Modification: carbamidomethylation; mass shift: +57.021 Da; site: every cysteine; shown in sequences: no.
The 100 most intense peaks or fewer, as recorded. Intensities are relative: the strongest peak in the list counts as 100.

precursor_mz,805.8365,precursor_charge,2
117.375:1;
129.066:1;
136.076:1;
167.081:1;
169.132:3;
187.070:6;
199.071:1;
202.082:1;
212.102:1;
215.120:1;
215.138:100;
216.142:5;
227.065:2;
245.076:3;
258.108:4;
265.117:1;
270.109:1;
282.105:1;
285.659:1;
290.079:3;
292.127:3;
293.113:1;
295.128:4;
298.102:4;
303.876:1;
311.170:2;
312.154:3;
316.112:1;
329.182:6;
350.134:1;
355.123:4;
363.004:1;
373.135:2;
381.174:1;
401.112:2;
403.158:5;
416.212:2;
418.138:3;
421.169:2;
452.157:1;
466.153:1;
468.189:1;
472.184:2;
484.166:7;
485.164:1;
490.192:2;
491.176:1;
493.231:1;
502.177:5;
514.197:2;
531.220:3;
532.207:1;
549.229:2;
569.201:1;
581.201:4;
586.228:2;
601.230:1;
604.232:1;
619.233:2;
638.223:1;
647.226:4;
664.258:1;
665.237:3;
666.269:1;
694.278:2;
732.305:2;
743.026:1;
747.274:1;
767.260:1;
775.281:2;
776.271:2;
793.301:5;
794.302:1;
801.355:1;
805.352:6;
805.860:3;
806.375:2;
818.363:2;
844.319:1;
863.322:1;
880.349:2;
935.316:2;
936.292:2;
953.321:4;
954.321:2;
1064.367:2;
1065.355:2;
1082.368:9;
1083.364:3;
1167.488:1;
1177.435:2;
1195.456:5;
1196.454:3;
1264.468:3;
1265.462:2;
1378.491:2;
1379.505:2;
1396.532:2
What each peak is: 215.138 [y2+ +PV]; 329.182 [y3+ +N]; 416.212 [y4+ +S]; 818.363 [y7+ +CEI]; 245.076 [b2+ +ED]; 316.112 [b3+ +A]; 373.135 [b4+ +G]; 502.177 [b5+ +E]; 665.237 [b6+ +Y]; 793.301 [b7+ +Q]; 953.321 [b8+ +C]; 1082.368 [b9+ +E]; 1195.456 [b10+ +I]; 1396.532 [b12+ +SN]; 311.170 [y3-H2O+]; 312.154 [y3-NH3+]; 801.355 [y7-NH3+]; 227.065 [b2-H2O+]; 298.102 [b3-H2O+]; 355.123 [b4-H2O+]; 484.166 [b5-H2O+]; 647.226 [b6-H2O+]; 775.281 [b7-H2O+]; 776.271 [b7-NH3+]; 935.316 [b8-H2O+]; 936.292 [b8-NH3+]; 1064.367 [b9-H2O+]; 1065.355 [b9-NH3+]; 1177.435 [b10-H2O+]; 1264.468 [b11-H2O+]; 129.066 [int(AG)]; 187.070 [int(DA)]; 202.082 [int(SN)]; 212.102 [int(NP)]; 258.108 [int(AGE)]; 265.117 [int(EY-CO)]; 290.079 [int(CE)]; 292.127 [int(YQ)]; 293.113 [int(EY)]; 350.134 [int(GEY)]; 403.158 [int(EYQ-H2O)]; 418.138 [int(QCE)]; 421.169 [int(EYQ)]; 452.157 [int(YQC)]; 490.192 [int(CEIS)]; 531.220 [int(QCEI)]; 581.201 [int(EYQC)]; 136.076 [immonium Y]; 216.142 [y2+ 13C]; 794.302 [b7+ 13C]; 954.321 [b8+ 13C]; 1083.364 [b9+ 13C]; 1196.454 [b10+ 13C]; 1265.462 [b11-H2O+ 13C]
Top candidate: EDAGEYQCEISNPV 99%
Mods: only the fixed ones
Calculated monoisotopic mass: 1609.6566 Da
Mass error: +1.1 ppm
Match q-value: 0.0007
Termini: one end was not made by the enzyme

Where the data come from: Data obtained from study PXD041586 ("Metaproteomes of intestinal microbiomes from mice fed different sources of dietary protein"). The sample: strain: C57BL/6J; material: feces; treatment: 20% casein protein diet. The protein sample was treated with trypsin for digestion. Instrument used: Q Exactive HF. Fragmentation used: HCD.